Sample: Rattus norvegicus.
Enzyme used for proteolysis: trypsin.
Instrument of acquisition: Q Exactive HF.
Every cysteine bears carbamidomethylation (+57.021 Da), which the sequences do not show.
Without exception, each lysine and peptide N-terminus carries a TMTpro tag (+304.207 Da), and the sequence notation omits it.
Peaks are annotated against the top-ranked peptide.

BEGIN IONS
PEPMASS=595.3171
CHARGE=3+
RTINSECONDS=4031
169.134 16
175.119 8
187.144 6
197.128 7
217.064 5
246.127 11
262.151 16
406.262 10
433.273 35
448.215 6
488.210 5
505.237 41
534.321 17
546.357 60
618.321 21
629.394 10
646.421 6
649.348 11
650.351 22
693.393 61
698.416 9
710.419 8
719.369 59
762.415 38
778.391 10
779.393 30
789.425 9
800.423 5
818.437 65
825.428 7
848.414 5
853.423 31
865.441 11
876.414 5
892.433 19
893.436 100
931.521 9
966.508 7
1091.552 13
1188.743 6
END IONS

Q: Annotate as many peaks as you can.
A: 175.12 -> y1, 262.15 -> y2, 433.27 -> b1, 448.22 -> y4, 488.21 -> y5-NH3, 505.24 -> y5, 546.36 -> b2, 618.32 -> y6, 629.39 -> b3-CH4SO, 693.39 -> b3, 719.37 -> y7, 789.43 -> b4-CH4SO, 800.42 -> y8-H2O, 818.44 -> y8, 825.43 -> a4, 853.42 -> b4, 931.52 -> y9, 966.51 -> b5, 1091.55 -> y10

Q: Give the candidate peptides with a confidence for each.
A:
- QLM[+15.9949]CIVTLGGESR: secure

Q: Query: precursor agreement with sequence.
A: The deviation from the calculated m/z of 595.3170 is +0.1 ppm.